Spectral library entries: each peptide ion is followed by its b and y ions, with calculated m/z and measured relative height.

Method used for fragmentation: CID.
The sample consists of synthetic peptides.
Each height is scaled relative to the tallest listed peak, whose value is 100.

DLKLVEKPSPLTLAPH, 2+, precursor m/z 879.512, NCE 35
826.503	100 b7
1505.894	100 b14
835.467	81 y8
932.520	67 y9
821.998	63 y15^2
748.435	59 y7
765.456	39 y14^2
801.977	36 b15^2
569.366	32 b5
1060.615	32 y10
698.408	28 b6
1288.726	26 y12
1189.658	25 y11
1602.947	24 b15
1434.857	24 b13
753.451	20 b14^2
538.298	16 y5
651.382	15 y6
1010.588	14 b9
470.297	13 b4
253.130	12 y2
554.324	11 b10^2
1220.725	10 b11
661.390	10 b12^2
595.332	8 y11^2
1401.810	7 y13
466.764	6 y9^2
324.167	4 y3
357.213	4 b3
701.409	4 y13^2
923.556	2 b8
437.251	2 y4
1321.773	1 b12
462.282	1 b8^2

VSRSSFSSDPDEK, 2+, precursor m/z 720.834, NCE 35
953.432	100 b9
488.235	54 y4
1165.512	21 b11
276.155	13 y2
777.326	12 y7
1294.555	10 b12
690.294	6 y6
664.341	5 b6
838.405	1 b8
391.182	1 y3
627.784	1 y11^2
1098.459	1 y10
343.209	1 b3
647.781	1 b12^2
603.262	1 y5
751.373	1 b7
671.299	1 y12^2
924.395	1 y8
583.260	1 b11^2
1011.427	1 y9
517.273	1 b5
430.241	1 b4
1050.485	1 b10
477.220	1 b9^2
525.746	1 b10^2
506.217	1 y9^2
389.167	1 y7^2
376.190	1 b7^2
345.651	1 y6^2

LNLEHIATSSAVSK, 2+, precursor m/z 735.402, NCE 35
750.399	100 y8
1000.542	85 y10
720.404	66 b6
863.483	59 y9
679.362	52 y7
607.320	40 b5
621.838	38 y12^2
1236.658	37 b12
1129.585	29 y11
500.775	23 y10^2
791.441	22 b7
578.314	18 y6
892.489	13 b8
1137.590	11 b11
1323.690	9 b13
228.134	9 b2
234.145	9 y2
1242.669	8 y12
470.261	8 b4
491.282	7 y5
333.213	6 y3
341.218	6 b3
565.296	6 y11^2
979.521	6 b9
662.349	5 b13^2
404.250	3 y4
1066.553	3 b10
618.833	2 b12^2
569.299	1 b11^2
446.748	1 b8^2
340.185	1 y7^2
432.245	1 y9^2
533.780	1 b10^2
375.703	1 y8^2
1356.712	1 y13
396.224	1 b7^2

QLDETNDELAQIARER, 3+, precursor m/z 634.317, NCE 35
708.365	100 y12^2
830.400	80 y14^2
657.842	33 y11^2
772.887	29 y13^2
600.820	14 y10^2
478.785	9 y8^2
543.307	7 y9^2
843.480	6 y7
422.243	5 y7^2
386.725	4 y6^2
886.942	4 y15^2
799.394	3 b14^2
587.267	3 b5
242.150	2 b2
357.177	2 b3
531.300	2 y4
772.442	2 y6
486.219	1 b4
816.337	1 b7
644.384	1 y5
304.162	1 y2
701.310	1 b6
1058.464	1 b9
460.263	1 y3
266.154	1 y4^2
945.380	1 b8
1129.501	1 b10
956.564	1 y8
1370.643	1 b12
1085.606	1 y9
175.119	1 y1

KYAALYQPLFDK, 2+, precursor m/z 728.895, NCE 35
910.467	100 y7
619.345	80 y5
1328.688	74 y11
1165.625	73 y10
710.387	60 b6
1023.551	59 y8
838.446	49 b7
1094.588	45 y9
547.324	41 b5
1310.678	21 b11
1195.651	20 b10
409.208	16 y3
434.240	15 b4
1048.583	15 b9
583.316	14 y10^2
292.166	11 b2
262.140	10 y2
747.404	10 y6
363.203	7 b3
374.205	4 y6^2
522.292	4 y4
468.253	4 b8^2
598.329	3 b10^2
455.737	2 y7^2
512.279	2 y8^2
935.499	1 b8

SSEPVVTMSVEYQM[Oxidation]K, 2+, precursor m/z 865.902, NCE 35
714.313	100 y5
714.349	100 y12^2
1132.501	57 y9
900.413	37 y7
813.381	23 y6
585.270	22 y4
1031.454	20 y8
1231.570	19 y10
599.304	16 b6
831.392	12 b8
1427.691	11 y12
1146.535	8 b11
700.351	7 b7
822.386	7 y14^2
500.235	7 b5
778.870	6 y13^2
422.207	6 y3
918.424	5 b9
1309.598	4 b12
1017.492	4 b10
1584.692	3 b14
294.148	3 y2
1437.657	2 b13
1330.638	2 y11
616.289	2 y10^2
401.167	1 b4
1556.734	1 y13
304.114	1 b3
1643.766	1 y14

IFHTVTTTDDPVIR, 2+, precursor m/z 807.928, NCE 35
1017.521	100 y9
484.324	87 y4
677.852	63 y12^2
1131.532	38 b10
1217.637	32 y11
1116.589	32 y10
916.473	28 y8
599.351	27 y5
598.335	25 b5
1016.505	15 b9
398.219	14 b3
499.266	12 b4
714.378	11 y6
815.426	11 y7
699.382	10 b6
751.386	7 y13^2
1440.737	5 b13
901.478	4 b8
800.430	4 b7
1354.696	3 y12
1327.653	1 b12
664.330	1 b12^2
1228.584	1 b11
288.203	1 y2
387.271	1 y3
720.872	1 b13^2
451.243	1 b8^2
609.322	1 y11^2
261.160	1 b2
509.264	1 y9^2
566.269	1 b10^2
1501.765	1 y13
558.798	1 y10^2
508.756	1 b9^2
400.719	1 b7^2
408.217	1 y7^2

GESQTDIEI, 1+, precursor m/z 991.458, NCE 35
731.321	100 b7
860.363	70 b8
618.237	10 b6
805.394	4 y7
503.210	4 b5
590.303	1 y5
718.362	1 y6
489.255	1 y4
402.162	1 b4

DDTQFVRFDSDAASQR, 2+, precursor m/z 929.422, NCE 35
814.395	100 y14^2
871.908	54 y15^2
532.284	49 y5
1326.560	43 b11
734.343	35 y7
1124.501	31 b9
699.302	15 b12^2
996.438	8 y9
862.405	6 b7
849.370	5 y8
1009.474	4 b8
1211.533	4 b10
1683.724	3 b15
1468.634	2 b13
1397.597	2 b12
607.236	2 b5
1555.666	1 b14
706.304	1 b6
842.366	1 b15^2
647.311	1 y6
461.247	1 y4
576.773	1 y10^2
303.178	1 y2
763.871	1 y13^2
390.210	1 y3
626.307	1 y11^2
778.337	1 b14^2
1152.539	1 y10
1398.676	1 y12
460.167	1 b4
332.109	1 b3
606.270	1 b10^2
425.188	1 y8^2
1251.608	1 y11
498.723	1 y9^2

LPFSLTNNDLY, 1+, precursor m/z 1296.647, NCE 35
1002.489	100 b9
1115.573	53 b10
887.462	20 b8
558.329	20 b5
1183.563	17 y10
773.419	15 b7
739.326	13 y6
852.410	13 y7
659.376	12 b6
939.442	12 y8
445.245	10 b4
524.235	6 y4
1086.510	5 y9
638.278	3 y5
410.192	2 y3

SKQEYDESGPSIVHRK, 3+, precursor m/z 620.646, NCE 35
822.902	100 y14^2
758.873	51 y13^2
694.352	29 y12^2
555.307	26 y10^2
751.326	14 b6
539.341	14 y4
490.785	10 y9^2
440.273	9 y3
216.134	9 b2
418.759	9 y7^2
857.413	8 b15^2
652.425	6 y5
447.269	6 y8^2
612.820	5 y11^2
344.193	5 b3
473.235	5 b4
836.510	4 y7
739.457	4 y6
1024.422	3 b9
893.532	3 y8
880.368	3 b7
604.757	3 b11^2
303.214	3 y2
967.400	2 b8
636.299	2 b5
1109.606	2 y10
980.564	2 y9
779.363	2 b14^2
561.241	1 b10^2
661.299	1 b12^2
710.833	1 b13^2
1208.507	1 b11
270.174	1 y4^2
370.232	1 y6^2
484.204	1 b8^2
1321.591	1 b12
512.715	1 b9^2
220.640	1 y3^2
1224.633	1 y11
376.167	1 b6^2
1420.659	1 b13
1387.696	1 y12
237.121	1 b4^2